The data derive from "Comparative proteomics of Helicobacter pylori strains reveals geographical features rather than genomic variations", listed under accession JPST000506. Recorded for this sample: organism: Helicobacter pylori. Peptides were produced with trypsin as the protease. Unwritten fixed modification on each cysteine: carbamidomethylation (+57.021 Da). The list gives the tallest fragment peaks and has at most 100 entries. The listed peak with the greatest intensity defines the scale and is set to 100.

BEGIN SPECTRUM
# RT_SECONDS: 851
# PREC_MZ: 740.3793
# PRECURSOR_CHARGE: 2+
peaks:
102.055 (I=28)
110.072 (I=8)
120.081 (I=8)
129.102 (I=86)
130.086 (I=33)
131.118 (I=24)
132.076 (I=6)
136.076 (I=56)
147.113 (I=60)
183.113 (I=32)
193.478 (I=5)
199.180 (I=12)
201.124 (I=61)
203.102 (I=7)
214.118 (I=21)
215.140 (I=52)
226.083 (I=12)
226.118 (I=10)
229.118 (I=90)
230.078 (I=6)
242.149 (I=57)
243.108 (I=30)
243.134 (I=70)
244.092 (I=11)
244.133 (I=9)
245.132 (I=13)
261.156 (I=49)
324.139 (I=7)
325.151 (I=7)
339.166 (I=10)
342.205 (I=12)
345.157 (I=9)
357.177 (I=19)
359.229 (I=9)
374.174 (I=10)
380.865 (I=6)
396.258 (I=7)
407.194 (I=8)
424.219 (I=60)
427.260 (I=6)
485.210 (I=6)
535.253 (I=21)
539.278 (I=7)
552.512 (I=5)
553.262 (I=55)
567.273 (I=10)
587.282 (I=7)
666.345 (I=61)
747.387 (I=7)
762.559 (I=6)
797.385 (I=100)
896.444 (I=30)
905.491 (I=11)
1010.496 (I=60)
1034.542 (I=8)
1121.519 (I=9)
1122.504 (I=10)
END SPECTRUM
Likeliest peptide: LDLQNVMLEYNK (confidence 99%)
Precursor error: +0.1 ppm; Intensity explained: 79%; Backbone bonds with an ion: 9 of 11; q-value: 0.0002; Neutral mass: 1478.744 Da; Order not fixed by the main ion series: L1-D2, N5-V6
Identified fragments:
102.055: imm(E)
129.102: y1-H2O
130.086: y1-NH3
136.076: imm(Y)
147.113: y1
201.124: a2
214.118: internal-NV
215.140: internal-LE-CO
229.118: b2
242.149: internal-LQ
243.108: internal-QN
243.134: internal-LE
244.133: internal-LE iso1
245.132: internal-ML
261.156: y2
342.205: b3
345.157: internal-NVM
357.177: internal-DLQ
374.174: internal-MLE
407.194: y3-NH3
424.219: y3
535.253: y4-H2O
553.262: y4
567.273: b5-NH3
666.345: y5
797.385: y6
1010.496: y8